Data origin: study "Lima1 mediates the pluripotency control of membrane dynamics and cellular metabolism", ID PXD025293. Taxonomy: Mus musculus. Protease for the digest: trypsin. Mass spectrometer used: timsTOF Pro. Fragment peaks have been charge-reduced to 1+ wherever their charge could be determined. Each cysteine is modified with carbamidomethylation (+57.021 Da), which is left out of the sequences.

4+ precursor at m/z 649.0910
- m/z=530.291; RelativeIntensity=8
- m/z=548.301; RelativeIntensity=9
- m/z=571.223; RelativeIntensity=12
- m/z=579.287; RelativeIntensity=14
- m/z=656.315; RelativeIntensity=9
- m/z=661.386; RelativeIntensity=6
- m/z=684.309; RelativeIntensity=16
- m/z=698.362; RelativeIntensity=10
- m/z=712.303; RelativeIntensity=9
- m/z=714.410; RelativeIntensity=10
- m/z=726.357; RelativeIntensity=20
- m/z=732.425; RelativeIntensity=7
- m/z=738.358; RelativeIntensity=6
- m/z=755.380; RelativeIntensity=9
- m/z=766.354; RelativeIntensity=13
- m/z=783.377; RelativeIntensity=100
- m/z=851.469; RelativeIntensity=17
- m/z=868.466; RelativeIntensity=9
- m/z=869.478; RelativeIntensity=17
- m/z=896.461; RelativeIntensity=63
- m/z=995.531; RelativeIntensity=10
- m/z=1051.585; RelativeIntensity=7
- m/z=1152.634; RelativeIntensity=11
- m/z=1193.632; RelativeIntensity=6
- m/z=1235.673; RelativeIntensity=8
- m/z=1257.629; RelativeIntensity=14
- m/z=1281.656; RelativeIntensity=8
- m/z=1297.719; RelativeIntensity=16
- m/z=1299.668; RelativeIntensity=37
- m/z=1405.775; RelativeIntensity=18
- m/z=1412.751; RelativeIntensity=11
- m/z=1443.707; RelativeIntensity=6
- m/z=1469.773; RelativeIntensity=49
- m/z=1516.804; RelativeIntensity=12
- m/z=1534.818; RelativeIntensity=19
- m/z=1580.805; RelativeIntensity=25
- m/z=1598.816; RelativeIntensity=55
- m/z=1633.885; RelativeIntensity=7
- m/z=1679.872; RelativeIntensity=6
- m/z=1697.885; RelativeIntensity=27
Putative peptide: VIHDNFGIVEGLM[Oxidation]TT[Dehydrated]VHAITATQK, moderate; else VIHDNFGIVEGLM[Oxidation]T[Dehydrated]TVHAITATQK, very low
Too few site-determining ions to place the modification firmly.
Neutral mass: 2592.335 Da
Peak assignments (first sequence):
- m/z=530.291; RelativeIntensity=8; assignment=y(5)-H2O
- m/z=548.301; RelativeIntensity=9; assignment=y(5)
- m/z=571.223; RelativeIntensity=12; assignment=none
- m/z=579.287; RelativeIntensity=14; assignment=b(5)
- m/z=656.315; RelativeIntensity=9; assignment=none
- m/z=661.386; RelativeIntensity=6; assignment=y(6)
- m/z=684.309; RelativeIntensity=16; assignment=none
- m/z=698.362; RelativeIntensity=10; assignment=y(13)-NH3^2
- m/z=712.303; RelativeIntensity=9; assignment=none
- m/z=714.410; RelativeIntensity=10; assignment=y(7)-H2O
- m/z=726.357; RelativeIntensity=20; assignment=b(6)
- m/z=732.425; RelativeIntensity=7; assignment=y(7)
- m/z=738.358; RelativeIntensity=6; assignment=none
- m/z=755.380; RelativeIntensity=9; assignment=a(7)
- m/z=766.354; RelativeIntensity=13; assignment=b(7)-NH3
- m/z=783.377; RelativeIntensity=100; assignment=b(7)
- m/z=851.469; RelativeIntensity=17; assignment=y(8)-H2O
- m/z=868.466; RelativeIntensity=9; assignment=a(8)
- m/z=869.478; RelativeIntensity=17; assignment=y(8)
- m/z=896.461; RelativeIntensity=63; assignment=b(8)
- m/z=995.531; RelativeIntensity=10; assignment=b(9)
- m/z=1051.585; RelativeIntensity=7; assignment=y(10)
- m/z=1152.634; RelativeIntensity=11; assignment=y(11)
- m/z=1193.632; RelativeIntensity=6; assignment=none
- m/z=1235.673; RelativeIntensity=8; assignment=y(12)-CH4SO
- m/z=1257.629; RelativeIntensity=14; assignment=none
- m/z=1281.656; RelativeIntensity=8; assignment=y(12)-H2O
- m/z=1297.719; RelativeIntensity=16; assignment=none
- m/z=1299.668; RelativeIntensity=37; assignment=y(12)
- m/z=1405.775; RelativeIntensity=18; assignment=y(14)-CH4SO
- m/z=1412.751; RelativeIntensity=11; assignment=y(13)
- m/z=1443.707; RelativeIntensity=6; assignment=none
- m/z=1469.773; RelativeIntensity=49; assignment=y(14)
- m/z=1516.804; RelativeIntensity=12; assignment=none
- m/z=1534.818; RelativeIntensity=19; assignment=y(15)-CH4SO
- m/z=1580.805; RelativeIntensity=25; assignment=y(15)-H2O
- m/z=1598.816; RelativeIntensity=55; assignment=y(15)
- m/z=1633.885; RelativeIntensity=7; assignment=y(16)-CH4SO
- m/z=1679.872; RelativeIntensity=6; assignment=y(16)-H2O
- m/z=1697.885; RelativeIntensity=27; assignment=y(16)